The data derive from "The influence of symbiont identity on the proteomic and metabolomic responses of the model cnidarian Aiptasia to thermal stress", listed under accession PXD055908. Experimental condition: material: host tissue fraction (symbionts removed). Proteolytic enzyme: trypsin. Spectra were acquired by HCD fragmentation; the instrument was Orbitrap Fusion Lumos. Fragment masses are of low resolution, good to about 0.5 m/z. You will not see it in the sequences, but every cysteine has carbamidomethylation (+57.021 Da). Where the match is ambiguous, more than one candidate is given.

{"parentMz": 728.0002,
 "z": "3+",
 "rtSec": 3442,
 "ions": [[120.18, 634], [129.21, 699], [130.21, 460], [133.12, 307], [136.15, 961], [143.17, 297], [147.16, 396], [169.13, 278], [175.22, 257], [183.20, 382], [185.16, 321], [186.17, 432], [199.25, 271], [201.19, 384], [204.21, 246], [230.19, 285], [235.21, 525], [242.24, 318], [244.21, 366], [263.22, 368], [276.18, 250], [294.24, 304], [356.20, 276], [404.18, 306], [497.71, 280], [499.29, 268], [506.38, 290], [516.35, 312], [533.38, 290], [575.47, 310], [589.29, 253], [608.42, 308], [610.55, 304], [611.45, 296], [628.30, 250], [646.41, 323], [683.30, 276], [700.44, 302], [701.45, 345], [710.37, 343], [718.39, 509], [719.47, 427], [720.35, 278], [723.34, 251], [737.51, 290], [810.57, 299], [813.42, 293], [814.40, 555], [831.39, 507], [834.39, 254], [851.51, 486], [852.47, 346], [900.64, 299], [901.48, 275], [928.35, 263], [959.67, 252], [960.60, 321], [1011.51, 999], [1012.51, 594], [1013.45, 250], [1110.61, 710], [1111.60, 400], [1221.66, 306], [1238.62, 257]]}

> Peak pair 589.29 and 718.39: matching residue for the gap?
Peak-to-peak difference 129.10; matches glutamate (E), residue mass 129.04.

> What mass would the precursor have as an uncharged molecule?
Result 2180.979 Da; calc: (m/z − 1.00728) × 3.

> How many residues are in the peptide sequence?
18 residues long.

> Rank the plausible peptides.
GQCDQELIQVCNENSLFK
Probability: 0.99

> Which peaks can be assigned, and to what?
immonium F = 120.18, y1-H2O = 129.21, y1 = 147.16, b2-NH3 = 169.13, b2 = 186.17, y3²⁺ = 204.21, y2-H2O = 276.18, y2 = 294.24, y8²⁺ = 506.38, b5 = 589.29, y5 = 608.42, b6 = 718.39, b12²⁺ = 723.34, y6 = 737.51, b7-H2O = 813.42, b7-NH3 = 814.40, b7 = 831.39, y7-NH3 = 834.39, y7 = 851.51, y8 = 1011.51, y8 iso1 = 1012.51, y9 = 1110.61, y9 iso1 = 1111.60, y10 = 1238.62

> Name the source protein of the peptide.
Clathrin heavy chain (A0A913Y4L1), residues 925 to 942.

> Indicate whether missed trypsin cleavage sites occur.
No missed sites.